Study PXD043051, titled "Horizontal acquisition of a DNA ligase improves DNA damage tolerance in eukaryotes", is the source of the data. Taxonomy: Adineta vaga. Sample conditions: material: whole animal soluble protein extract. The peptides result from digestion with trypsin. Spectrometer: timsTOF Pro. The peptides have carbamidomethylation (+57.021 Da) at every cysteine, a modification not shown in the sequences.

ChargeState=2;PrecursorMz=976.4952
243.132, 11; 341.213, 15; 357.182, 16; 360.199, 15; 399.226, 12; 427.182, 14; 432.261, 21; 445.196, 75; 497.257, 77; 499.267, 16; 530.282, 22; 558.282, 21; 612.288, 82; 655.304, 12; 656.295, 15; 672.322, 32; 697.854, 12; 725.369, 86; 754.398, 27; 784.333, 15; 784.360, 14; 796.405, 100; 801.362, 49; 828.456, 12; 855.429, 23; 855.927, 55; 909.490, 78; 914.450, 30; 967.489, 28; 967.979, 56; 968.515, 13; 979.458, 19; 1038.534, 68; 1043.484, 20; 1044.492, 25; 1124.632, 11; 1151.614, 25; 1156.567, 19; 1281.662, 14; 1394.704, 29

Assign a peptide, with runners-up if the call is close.
LESDINELEIALDHANR
Assignment confidence: 99%

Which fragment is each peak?
b2	243.132
y3	360.199
b4-H2O	427.182
b4	445.196
y4	497.257
a5	530.282
b5	558.282
y5	612.288
b6-NH3	655.304
b6	672.322
y12²⁺	697.854
y6	725.369
y13²⁺	754.398
b7-NH3	784.333
y7	796.405
b7	801.362
y15²⁺	855.429
y8	909.490
b8	914.450
precursor-H2O²⁺	967.489
precursor-NH3²⁺	967.979
y9	1038.534
b9	1043.484
b9 iso1	1044.492
y10	1151.614
b10	1156.567
y12	1394.704

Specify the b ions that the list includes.
b2, b4, b5, b6, b7, b8, b9 and b10.

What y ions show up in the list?
y3, y4, y5, y6, y7, y8, y9, y10, y12, y13 and y15.

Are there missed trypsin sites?
No, none.

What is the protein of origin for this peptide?
Myosin heavy chain (EDS130_LOCUS11407, A0A814BX04, Adineta ricciae), residues 1619 to 1635 (other genes whose proteins hold it: 2).